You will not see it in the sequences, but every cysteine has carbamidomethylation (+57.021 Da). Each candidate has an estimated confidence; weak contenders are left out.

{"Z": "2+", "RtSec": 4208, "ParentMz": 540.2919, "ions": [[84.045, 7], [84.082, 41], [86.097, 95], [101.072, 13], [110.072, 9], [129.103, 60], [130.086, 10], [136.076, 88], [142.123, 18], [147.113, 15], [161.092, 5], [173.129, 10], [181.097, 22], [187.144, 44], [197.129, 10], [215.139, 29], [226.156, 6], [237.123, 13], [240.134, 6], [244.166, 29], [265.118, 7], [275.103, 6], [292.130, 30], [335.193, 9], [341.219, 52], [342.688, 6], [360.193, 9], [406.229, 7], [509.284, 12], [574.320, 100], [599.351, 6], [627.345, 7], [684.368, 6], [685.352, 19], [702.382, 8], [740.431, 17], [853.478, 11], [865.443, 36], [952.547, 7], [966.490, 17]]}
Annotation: 147.113 is y1 +K, 335.193 is y3 +ST, 406.229 is y4 +A, 574.320 is y6 +PA, 702.382 is y7 +Q, 865.443 is y8 +Y, 966.490 is y9 +T, 215.139 is b2 +IT, 129.103 is y1-H2O, 130.086 is y1-NH3, 684.368 is y7-H2O, 685.352 is y7-NH3, 342.688 is y7-H2O 2+, 197.129 is b2-H2O, 360.193 is b3-H2O, 187.144 is a2, 237.123 is TY-CO internal, 240.134 is PAA internal, 265.118 is TY internal, 292.130 is YQ internal, 84.045 is immonium Q-NH3, 84.082 is immonium K-NH3, 86.097 is immonium L/I, 101.072 is immonium Q, 136.076 is immonium Y
Best candidate: ITYQPAASTK
How sure: secure, 99%
Mods: none
Elemental formula: C48H78N12O16
Theoretical neutral mass: 1078.5659 Da
Precursor mass error: +3.1 ppm
Source protein: Serine/threonine-protein kinase PLK2 (PLK2, Q9NYY3)
Location: 7-16
Species: Homo sapiens
Residues the ladder does not order: P5-A6, S8-T9

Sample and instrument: The sample derives from Homo sapiens. Sample conditions: material: glioblastoma cell line cells. The method of fragmentation was HCD.